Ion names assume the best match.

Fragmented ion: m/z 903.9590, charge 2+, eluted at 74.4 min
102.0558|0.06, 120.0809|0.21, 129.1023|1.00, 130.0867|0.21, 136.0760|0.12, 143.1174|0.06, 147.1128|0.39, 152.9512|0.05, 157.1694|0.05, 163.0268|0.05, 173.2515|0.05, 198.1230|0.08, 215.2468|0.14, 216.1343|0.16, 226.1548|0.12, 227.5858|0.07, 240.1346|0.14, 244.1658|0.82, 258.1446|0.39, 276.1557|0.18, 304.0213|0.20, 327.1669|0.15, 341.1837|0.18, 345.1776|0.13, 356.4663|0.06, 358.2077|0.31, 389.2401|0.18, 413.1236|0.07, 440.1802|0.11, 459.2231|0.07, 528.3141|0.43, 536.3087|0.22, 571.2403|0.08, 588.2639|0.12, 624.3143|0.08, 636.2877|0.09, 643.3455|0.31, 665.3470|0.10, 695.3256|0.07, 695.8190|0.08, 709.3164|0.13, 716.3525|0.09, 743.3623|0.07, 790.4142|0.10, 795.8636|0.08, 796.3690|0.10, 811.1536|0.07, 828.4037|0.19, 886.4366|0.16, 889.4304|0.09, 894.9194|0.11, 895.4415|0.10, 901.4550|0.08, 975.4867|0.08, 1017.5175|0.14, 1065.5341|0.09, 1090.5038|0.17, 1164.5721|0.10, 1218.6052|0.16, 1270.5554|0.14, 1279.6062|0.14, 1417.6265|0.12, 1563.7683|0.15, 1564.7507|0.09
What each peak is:
  147.1128 y1 +K
  244.1658 y2 +P
  358.2077 y3 +N
  528.3141 y5 +GI
  643.3455 y6 +N(deam)
  790.4142 y7 +F
  1065.5341 y9 +FQ
  1017.5175 b9
  1164.5721 b10 +F
  1279.6062 b11 +N(deam)
  1563.7683 b14 +GIN
  129.1023 y1-H2O
  130.0867 y1-NH3
  226.1548 y2-H2O
  341.1837 y3-NH3
  901.4550 y8-NH3
  624.3143 b6-NH3
  716.3525 b13-H2O^2
  895.4415 p-NH3^2
  120.0809 imm F
Likeliest peptide: KGLNNNTFQFN(deam)GINPK - 0.90
Calculated mass: 1805.9060 Da; Error: -1.4 ppm; Matched intensity: 50%; Bonds covered: 7 of 15; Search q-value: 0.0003; From protein: Type II restriction endonuclease (HCBAA847_2272, A0AAI8MR17); Position in protein: 85-100; Species: Helicobacter cinaedi; Observed mass: 1805.903 Da

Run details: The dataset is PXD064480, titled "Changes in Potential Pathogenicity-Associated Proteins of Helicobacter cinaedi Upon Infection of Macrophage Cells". The origin of the sample is Helicobacter cinaedi CCUG 18818 = ATCC BAA-847. The sample: strain: ATCC BAA-847. The proteins underwent trypsin digestion. The mass spectrometer used for acquisition was Q Exactive HF.